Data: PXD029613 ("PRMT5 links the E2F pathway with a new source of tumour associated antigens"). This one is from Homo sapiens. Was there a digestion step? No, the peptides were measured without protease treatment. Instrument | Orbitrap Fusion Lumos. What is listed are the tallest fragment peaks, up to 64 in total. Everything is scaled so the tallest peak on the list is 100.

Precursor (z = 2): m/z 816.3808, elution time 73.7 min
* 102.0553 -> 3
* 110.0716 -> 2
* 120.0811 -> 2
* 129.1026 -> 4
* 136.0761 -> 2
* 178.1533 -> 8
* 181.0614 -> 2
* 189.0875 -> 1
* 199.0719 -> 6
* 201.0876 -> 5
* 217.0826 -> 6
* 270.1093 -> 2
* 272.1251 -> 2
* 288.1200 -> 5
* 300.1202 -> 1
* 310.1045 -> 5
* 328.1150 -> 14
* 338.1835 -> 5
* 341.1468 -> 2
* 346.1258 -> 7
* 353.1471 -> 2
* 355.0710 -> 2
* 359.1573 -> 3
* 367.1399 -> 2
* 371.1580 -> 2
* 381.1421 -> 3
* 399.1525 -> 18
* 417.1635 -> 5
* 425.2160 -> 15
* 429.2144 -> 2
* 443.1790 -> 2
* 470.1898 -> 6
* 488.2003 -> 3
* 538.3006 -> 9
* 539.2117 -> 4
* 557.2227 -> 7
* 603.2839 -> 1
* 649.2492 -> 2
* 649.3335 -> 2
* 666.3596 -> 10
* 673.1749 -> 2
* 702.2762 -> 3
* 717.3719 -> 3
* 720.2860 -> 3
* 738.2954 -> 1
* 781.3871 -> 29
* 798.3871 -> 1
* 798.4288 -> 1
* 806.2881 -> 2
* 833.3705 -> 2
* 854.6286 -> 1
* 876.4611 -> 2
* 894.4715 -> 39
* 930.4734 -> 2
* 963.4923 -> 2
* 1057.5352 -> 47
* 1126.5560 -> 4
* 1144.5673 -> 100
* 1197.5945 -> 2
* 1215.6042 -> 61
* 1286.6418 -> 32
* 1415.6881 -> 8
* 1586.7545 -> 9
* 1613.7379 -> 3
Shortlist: {"ESEAASYLDQISRY": "very high"}
Mods: none | Formula: C70H106N18O27 | Precursor error: -0.3 ppm | Explained intensity: 86% | Organism: Homo sapiens | Observed mass: 1630.747 Da
Peak annotations: 338.18 y2; 425.22 y3; 538.30 y4; 666.36 y5; 781.39 y6; 894.47 y7; 1057.54 y8; 1144.57 y9; 1215.60 y10; 1286.64 y11; 1415.69 y12; 217.08 b2; 346.13 b3; 417.16 b4; 488.20 b5; 738.30 b7; 649.33 y5-17; 876.46 y7-18; 1126.56 y9-18; 1197.59 y10-18; 199.07 b2-18; 328.12 b3-18; 399.15 b4-18; 470.19 b5-18; 557.22 b6-18; 720.29 b7-18; 833.37 b8-18; 102.06 a1; 189.09 a2; 201.09 internal EA; 270.11 internal SEA-18; 272.13 internal EAA; 288.12 internal SEA; 359.16 internal SEAA; 136.08 Imm-Y